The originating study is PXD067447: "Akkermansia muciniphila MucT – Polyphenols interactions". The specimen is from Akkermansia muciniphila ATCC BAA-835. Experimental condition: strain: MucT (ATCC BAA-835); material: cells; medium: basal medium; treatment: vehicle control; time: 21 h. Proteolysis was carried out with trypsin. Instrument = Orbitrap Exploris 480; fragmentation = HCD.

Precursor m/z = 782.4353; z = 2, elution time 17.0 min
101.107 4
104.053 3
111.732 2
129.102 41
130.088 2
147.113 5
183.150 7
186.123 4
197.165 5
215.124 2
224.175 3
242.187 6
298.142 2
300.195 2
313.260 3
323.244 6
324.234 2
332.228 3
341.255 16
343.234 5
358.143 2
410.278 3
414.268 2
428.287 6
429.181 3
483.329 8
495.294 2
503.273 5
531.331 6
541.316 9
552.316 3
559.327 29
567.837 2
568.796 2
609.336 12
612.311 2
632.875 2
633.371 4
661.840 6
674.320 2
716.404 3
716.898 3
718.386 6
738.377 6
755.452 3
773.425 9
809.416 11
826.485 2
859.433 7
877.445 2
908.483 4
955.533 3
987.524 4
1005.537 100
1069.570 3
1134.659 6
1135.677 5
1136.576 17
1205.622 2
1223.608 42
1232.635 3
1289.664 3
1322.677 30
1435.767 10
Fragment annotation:
147.113  y1+ +K
332.228  y3+ +GK
495.294  y4+ +Y
552.316  y5+ +G
609.336  y6+ +G
738.377  y7+ +E
809.416  y8+ +A
908.483  y9+ +V
1005.537  y10+ +P
503.273  y10++
1136.576  y11+ +M
568.796  y11++
1223.608  y12+ +S
612.311  y12++
1322.677  y13+ +V
661.840  y13++
1435.767  y14+ +L
718.386  y14++
242.187  b2+ +KL
341.255  b3+ +V
428.287  b4+ +S
559.327  b5+ +M
755.452  b7+ +PV
826.485  b8+ +A
955.533  b9+ +E
1069.570  b11+ +GG
1232.635  b12+ +Y
1289.664  b13+ +G
129.102  y1-H2O+
130.088  y1-NH3+
987.524  y10-H2O+
224.175  b2-H2O+
323.244  b3-H2O+
410.278  b4-H2O+
541.316  b5-H2O+
101.107  a1+
313.260  a3+
531.331  a5+
773.425  parent-H2O++
186.123  int GK
104.053  immonium M
First choice: KLVSMPVAEGGYGKK [high]
Formula: C70H118N18O20S | Calculated mass: 1562.8490 Da | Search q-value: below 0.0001 | Neutral mass: 1562.856 Da